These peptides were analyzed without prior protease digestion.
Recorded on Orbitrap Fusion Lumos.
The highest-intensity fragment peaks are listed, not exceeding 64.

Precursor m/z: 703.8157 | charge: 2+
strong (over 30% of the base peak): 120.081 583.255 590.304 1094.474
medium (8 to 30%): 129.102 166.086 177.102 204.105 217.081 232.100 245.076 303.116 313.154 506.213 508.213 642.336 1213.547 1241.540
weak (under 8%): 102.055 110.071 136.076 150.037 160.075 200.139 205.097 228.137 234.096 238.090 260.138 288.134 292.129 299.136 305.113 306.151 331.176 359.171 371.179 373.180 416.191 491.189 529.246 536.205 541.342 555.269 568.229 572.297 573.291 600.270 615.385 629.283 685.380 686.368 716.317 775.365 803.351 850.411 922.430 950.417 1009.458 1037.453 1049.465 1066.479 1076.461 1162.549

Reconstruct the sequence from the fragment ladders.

The neutral mass calculated from the precursor m/z 703.8157 and charge 2+ is 1405.617 Da.

The y ladder begins at 19.018 (water plus a proton) and is read from the C-terminus:
y1 166.086: +147.068 = F
y2 313.154: +147.068 = F
y? 1049.465: +736.311 = an unread stretch
y? 1162.549: +113.084 = L/I
What remains between the final y ion and the whole peptide (MH+)? 244.08 = possibly D + E, or M(+15.99) + P (order not shown)

From a start of one proton (1.007), the b ions read from the N-terminal end:
b2 245.076: +244.069 = possibly D + E, or M(+15.99) + P (order not shown)
b? 629.283: +384.207 = an unread stretch
b? 716.317: +87.034 = S
b? 803.351: +87.034 = S
b? 950.417: +147.066 = F
b? 1037.453: +87.036 = S
b? 1094.474: +57.021 = G
b? 1241.540: +147.066 = F
What remains between the final b ion and the whole peptide (MH+, less water)? 147.07 = F

Joining the ladders at b 629.283 and y 1049.465: 271.12 = possibly D + R (order not shown)

That gives <gap 244.069>L<gap 271.12>SSFSGFF; these steps do not settle the rest. Leu and Ile weigh the same, so both are written L.

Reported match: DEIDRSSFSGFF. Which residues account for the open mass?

- DE: calculated 244.070, observed 244.069
- DR: calculated 271.128, observed 271.12
Its calculated mass is 1405.615 Da, and the precursor gives 1405.617.

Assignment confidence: confident, 99%
Assignments:
166.086 → y1
313.154 → y2
1049.465 → y9
1162.549 → y10
245.076 → b2
629.283 → b5
716.317 → b6
803.351 → b7
950.417 → b8
1037.453 → b9
1094.474 → b10
1241.540 → b11
1076.461 → b10-H2O
217.081 → a2
922.430 → a8
1009.458 → a9
1066.479 → a10
1213.547 → a11
177.102 → int GF-CO
205.097 → int GF
292.129 → int FSG
102.055 → imm(E)
120.081 → imm(F)